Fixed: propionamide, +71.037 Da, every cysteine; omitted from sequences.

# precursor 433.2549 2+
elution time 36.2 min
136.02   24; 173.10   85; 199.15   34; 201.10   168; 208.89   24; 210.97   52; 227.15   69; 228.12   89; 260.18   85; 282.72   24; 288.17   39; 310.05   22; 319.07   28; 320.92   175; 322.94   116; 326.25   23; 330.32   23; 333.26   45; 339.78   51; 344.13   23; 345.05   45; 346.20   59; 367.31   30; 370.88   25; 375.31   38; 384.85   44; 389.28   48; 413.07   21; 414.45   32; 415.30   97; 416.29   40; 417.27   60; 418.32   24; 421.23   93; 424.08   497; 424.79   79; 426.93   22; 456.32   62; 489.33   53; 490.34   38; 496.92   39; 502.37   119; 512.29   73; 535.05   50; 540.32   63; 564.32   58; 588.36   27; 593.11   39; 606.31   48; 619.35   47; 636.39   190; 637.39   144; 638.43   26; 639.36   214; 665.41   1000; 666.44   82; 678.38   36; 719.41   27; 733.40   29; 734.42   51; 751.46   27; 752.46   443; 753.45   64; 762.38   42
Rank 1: ISYIEIK - 0.99
Modified residues: none
Molecular formula: C41H68N8O12
Calculated monoisotopic mass: 864.4957 Da
Precursor mass error: -0.5 ppm
Peak identities: 665.41 -> y5, 424.08 -> prec-H2O++, 752.46 -> y6, 201.10 -> b2, 502.37 -> y4, 173.10 -> a2, 260.18 -> y2, 666.44 -> y5 M+1, 753.45 -> y6 M+1, 346.20 -> b3-H2O, 734.42 -> y6-H2O, 389.28 -> y3, 606.31 -> b5, 588.36 -> b5-H2O, 719.41 -> b6, 136.02 -> immonium Y

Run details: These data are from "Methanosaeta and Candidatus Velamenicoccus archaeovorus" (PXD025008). Recorded for this sample: run type: fraction series; organism: Methanosaeta and Candidatus Velamenicoccus archaeovorus (enrichment culture); material: cells; medium: methanogenic medium with limonene as carbon source; extract: 10 000 S pellet (10kS cells); fraction: gel slice 02. Proteolytic enzyme: trypsin. Instrument: LTQ Orbitrap Velos, CID. Fragment masses are of low resolution, good to about 0.5 m/z.